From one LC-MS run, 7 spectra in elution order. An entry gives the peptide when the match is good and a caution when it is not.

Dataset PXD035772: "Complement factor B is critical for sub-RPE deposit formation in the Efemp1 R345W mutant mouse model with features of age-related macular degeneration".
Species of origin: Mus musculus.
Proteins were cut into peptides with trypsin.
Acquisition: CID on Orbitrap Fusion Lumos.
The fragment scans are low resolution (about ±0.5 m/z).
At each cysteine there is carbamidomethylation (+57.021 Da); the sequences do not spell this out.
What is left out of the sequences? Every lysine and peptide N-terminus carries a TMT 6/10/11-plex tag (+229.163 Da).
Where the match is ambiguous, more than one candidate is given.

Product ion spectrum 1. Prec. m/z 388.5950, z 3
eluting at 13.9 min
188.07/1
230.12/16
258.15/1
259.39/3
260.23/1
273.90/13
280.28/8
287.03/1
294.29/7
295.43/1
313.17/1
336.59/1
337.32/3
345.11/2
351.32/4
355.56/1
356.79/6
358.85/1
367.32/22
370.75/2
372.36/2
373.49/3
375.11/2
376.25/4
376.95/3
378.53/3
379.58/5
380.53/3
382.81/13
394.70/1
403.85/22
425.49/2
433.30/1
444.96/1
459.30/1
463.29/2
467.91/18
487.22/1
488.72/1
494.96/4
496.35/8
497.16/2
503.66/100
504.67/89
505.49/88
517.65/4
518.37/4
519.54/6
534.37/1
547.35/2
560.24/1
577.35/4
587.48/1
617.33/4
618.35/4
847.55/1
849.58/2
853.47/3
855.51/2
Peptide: unidentified
Neutral mass: 1162.763 Da

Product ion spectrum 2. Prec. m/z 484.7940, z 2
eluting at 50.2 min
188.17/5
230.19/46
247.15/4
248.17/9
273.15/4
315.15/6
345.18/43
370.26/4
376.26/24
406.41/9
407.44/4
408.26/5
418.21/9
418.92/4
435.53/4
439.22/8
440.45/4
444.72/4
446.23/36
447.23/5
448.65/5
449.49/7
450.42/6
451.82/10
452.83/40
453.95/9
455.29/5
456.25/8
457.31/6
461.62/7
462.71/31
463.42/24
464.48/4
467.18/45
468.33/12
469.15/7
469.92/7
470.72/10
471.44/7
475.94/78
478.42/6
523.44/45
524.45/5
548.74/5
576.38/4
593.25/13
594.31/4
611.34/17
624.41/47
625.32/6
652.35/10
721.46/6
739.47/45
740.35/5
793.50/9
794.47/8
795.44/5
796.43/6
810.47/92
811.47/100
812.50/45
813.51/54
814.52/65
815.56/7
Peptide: unidentified
Neutral mass: 967.573 Da

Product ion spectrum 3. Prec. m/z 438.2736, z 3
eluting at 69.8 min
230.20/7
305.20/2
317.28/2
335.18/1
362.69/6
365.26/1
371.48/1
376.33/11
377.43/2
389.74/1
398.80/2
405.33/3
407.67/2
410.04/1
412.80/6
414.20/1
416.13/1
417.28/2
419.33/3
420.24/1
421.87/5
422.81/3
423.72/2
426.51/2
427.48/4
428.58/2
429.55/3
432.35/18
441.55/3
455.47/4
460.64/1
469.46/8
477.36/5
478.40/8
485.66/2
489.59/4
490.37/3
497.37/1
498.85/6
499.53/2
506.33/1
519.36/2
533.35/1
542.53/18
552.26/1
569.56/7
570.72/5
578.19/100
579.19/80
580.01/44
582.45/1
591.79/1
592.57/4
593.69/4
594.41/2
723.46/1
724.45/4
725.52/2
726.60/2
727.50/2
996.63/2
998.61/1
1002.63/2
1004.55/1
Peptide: none found
Neutral mass: 1311.799 Da

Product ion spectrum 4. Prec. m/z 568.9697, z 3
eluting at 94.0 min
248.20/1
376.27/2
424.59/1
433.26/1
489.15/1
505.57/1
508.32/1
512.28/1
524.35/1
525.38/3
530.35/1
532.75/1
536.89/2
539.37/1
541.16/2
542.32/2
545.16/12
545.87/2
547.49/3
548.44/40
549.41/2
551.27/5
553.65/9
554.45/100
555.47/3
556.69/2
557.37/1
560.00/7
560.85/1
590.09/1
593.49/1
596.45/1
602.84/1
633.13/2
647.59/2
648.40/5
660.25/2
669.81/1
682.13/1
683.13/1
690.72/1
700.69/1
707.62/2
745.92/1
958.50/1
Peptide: no peptide assigned
Neutral mass: 1703.887 Da

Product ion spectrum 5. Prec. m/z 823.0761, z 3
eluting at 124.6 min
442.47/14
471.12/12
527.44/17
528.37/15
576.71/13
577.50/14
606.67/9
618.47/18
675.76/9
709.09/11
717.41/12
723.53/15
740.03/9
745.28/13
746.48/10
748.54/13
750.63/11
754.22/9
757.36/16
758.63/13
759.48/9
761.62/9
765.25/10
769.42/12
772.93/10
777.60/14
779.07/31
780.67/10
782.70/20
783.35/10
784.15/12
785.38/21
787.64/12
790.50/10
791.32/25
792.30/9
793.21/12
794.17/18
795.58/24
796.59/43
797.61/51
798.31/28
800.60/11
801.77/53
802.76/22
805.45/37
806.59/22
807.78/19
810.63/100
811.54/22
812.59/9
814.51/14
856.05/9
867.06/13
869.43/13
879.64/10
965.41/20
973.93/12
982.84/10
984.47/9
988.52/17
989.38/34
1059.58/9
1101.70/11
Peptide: none found
Neutral mass: 2466.206 Da

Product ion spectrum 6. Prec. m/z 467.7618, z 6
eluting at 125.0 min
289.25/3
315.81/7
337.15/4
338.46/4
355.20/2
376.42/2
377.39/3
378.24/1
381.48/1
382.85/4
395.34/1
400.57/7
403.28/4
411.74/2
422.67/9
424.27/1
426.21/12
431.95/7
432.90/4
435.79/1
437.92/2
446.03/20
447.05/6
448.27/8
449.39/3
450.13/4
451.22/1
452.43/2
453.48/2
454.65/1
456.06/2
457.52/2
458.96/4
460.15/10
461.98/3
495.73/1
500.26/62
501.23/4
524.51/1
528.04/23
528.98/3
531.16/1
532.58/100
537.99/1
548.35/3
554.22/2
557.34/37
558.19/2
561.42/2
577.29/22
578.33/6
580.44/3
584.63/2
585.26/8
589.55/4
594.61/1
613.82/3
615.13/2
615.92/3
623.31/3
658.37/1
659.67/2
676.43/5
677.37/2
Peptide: no peptide assigned
Neutral mass: 2800.527 Da

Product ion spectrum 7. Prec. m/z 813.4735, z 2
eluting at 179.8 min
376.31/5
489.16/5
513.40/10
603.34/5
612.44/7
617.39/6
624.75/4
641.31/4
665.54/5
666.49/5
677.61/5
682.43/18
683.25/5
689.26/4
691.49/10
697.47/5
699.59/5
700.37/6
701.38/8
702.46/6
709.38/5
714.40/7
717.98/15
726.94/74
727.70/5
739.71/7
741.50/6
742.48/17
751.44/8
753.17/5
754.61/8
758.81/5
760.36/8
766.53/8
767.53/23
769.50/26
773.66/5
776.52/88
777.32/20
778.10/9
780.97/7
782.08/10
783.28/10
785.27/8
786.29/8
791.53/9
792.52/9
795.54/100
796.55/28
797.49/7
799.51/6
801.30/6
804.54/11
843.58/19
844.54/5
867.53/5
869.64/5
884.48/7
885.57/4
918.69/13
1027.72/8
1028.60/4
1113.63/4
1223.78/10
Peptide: none found
Neutral mass: 1624.932 Da